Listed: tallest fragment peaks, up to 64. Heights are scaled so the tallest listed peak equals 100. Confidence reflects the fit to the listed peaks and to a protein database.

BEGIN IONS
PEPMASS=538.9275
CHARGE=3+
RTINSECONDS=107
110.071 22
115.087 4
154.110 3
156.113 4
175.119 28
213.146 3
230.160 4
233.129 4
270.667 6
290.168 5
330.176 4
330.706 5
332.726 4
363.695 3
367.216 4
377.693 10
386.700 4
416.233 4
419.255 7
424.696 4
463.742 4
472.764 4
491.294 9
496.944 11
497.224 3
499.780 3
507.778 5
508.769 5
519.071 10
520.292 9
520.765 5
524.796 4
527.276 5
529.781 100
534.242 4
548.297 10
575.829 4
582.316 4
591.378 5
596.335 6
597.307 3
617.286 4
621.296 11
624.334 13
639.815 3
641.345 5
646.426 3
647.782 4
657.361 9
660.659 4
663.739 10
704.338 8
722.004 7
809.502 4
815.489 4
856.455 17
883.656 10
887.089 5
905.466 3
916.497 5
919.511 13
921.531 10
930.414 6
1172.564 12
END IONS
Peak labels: 175.119 y1, 520.292 y4, 930.414 y7, 534.242 y8 2+, 419.255 b1, 548.297 b2, 386.700 b4 2+, 377.693 b4-H2O 2+, 657.361 a3, 110.071 immonium H
Peptide matches:
1) [+304.2071]-NEHSYC[+57.0215]TMIR	98%
Modifications: a TMTpro tag on the N-terminus and carbamidomethylation on C6; Elemental formula: C61[13C]7H108N18[15N]2O21S2; Mass error: -0.5 ppm; Share of listed intensity explained: 21%; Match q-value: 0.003; Taxon: Homo sapiens; Observed mass: 1613.761 Da; Order not shown by the fragments: Y5-C6, T7-I9

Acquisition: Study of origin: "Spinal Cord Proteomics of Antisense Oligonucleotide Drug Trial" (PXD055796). The sample originates from Homo sapiens. Sample conditions: run type: fraction series; material: spinal cord tissue; extract: high-pH reversed-phase peptide fraction; fraction: 62. Enzyme: trypsin. The fragmentation method was HCD, and the measurements were made on Orbitrap Astral.